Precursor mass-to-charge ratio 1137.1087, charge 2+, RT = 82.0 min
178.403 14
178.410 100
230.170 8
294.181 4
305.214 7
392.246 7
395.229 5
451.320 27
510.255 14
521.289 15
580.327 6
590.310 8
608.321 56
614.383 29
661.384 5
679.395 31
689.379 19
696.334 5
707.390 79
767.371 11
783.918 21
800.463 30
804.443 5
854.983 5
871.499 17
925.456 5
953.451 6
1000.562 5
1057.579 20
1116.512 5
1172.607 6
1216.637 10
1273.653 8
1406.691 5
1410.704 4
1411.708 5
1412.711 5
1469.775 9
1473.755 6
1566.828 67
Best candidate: [+304.2071]-SESVPPVTDWAWYK[+304.2071] (confident)
Mods: a TMTpro tag on the N-terminus and a TMTpro tag on K14
Formula: C95[13C]14H159N19[15N]4O29
Precursor mass error: +0.1 ppm
Bonds covered: 12 of 13
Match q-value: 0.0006
Organism: Homo sapiens
Precursor neutral mass: 2272.203 Da
Order taken from the database: P6-V7
Peak annotations: b4 (707.390), y10 (1566.828), b3 (608.321), a4 (679.395), y3 (800.463), y2 (614.383), y1 (451.320), y10 2+ (783.918), y5 (1057.579), b4-H2O (689.379), y4 (871.499), b2 (521.289), int(PPVTD) (510.255), b9 (1216.637), y9 (1469.775), y7 (1273.653), b3-H2O (590.310), whole tag (305.214), b1 (392.246), y6 (1172.607), a3 (580.327), b11 (1473.755), b7 (1000.562), int(PPVTDW) (696.334), b5 (804.443), int(PPVT) (395.229), int(VPP) (294.181)

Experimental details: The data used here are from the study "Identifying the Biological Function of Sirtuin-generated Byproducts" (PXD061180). The sample analysed here came from Homo sapiens. Sample conditions: strain: HCT116; material: cell lysate; extract: soluble fraction after 48-58 °C heat gradient; multiplexed treatments: water control, O-acetyl-ADP-ribose, ADP-ribose, nicotinamide, NAD, AMP (1 mM each). Proteolytic enzyme: trypsin. Instrument used: Orbitrap Fusion Lumos. Fragmentation used: HCD.